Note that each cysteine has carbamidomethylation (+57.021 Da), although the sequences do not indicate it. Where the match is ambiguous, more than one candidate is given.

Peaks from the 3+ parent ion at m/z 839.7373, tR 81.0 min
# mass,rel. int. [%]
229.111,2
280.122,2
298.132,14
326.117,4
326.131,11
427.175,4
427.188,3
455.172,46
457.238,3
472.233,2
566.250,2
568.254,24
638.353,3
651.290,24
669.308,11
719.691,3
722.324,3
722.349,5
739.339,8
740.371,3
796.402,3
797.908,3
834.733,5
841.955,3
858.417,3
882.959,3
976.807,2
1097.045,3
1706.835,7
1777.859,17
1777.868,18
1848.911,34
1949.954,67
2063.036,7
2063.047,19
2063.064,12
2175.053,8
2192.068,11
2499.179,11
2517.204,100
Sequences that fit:
- [Gln->pyro-Glu]-QDVELTAADLHELADQFKAEYK: 90%
Mods: cyclisation to pyroglutamate on the N-terminus; Formula: C112H169N27O39; Explained intensity: 76%; Measured neutral mass: 2516.190 Da; Order not fixed by the main ion series: Q1-V3, L10-D15, Q16-F17, K18-K22
Interpreted peaks: b3 (326.131) | b4 (455.172) | y7++ (457.238) | b5 (568.254) | y5 (638.353) | b6-H2O (651.290) | b6 (669.308) | b7-H2O (722.324) | y13++ (796.402) | y14 (1706.835) | y15 (1777.868) | y16 (1848.911) | y17 (1949.954) | y18 (2063.047) | y19-NH3 (2175.053) | y19 (2192.068) | precursor (2517.204)

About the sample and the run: The peptides result from digestion with trypsin.